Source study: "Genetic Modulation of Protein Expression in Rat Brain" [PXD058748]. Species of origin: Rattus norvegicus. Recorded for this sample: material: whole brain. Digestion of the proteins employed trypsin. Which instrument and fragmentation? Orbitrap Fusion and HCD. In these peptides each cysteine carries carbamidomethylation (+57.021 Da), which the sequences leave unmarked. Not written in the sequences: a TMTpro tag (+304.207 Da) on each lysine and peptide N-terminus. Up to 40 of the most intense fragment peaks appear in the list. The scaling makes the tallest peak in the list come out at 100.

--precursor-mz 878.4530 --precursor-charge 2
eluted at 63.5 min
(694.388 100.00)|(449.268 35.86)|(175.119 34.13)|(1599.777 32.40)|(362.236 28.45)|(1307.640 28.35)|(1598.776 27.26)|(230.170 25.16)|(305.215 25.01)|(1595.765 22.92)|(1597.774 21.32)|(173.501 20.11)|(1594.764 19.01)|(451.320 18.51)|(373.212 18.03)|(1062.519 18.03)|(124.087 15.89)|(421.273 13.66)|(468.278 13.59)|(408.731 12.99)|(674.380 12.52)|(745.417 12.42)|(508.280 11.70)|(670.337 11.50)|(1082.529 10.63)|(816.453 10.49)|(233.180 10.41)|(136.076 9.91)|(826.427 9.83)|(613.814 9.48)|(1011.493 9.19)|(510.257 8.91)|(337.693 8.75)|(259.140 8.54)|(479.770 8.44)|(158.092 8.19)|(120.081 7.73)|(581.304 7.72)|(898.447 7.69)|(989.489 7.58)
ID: GSPQAAMDLSFATR
Conf.: 0.99
Modified residues: only the fixed ones | Precursor error: -1.8 ppm | Explained intensity: 51% | From protein: Beta-1-syntrophin (Sntb1, A6HRH8) | Organism: Rattus norvegicus | Residues the ladder does not order: P3-Q4, M7-D8, S10-T13
Matched peaks: y1 = 175.119, y5 = 581.304, y6 = 694.388, y9 = 1011.493, y10 = 1082.529, y12 = 1307.640, b1 = 362.236, b2 = 449.268, b4 = 674.380, b5 = 745.417, b6 = 816.453, b8 = 1062.519, y1-NH3 = 158.092, y2-NH3 = 259.140, a2 = 421.273, imm(F) = 120.081, tag ion = 305.215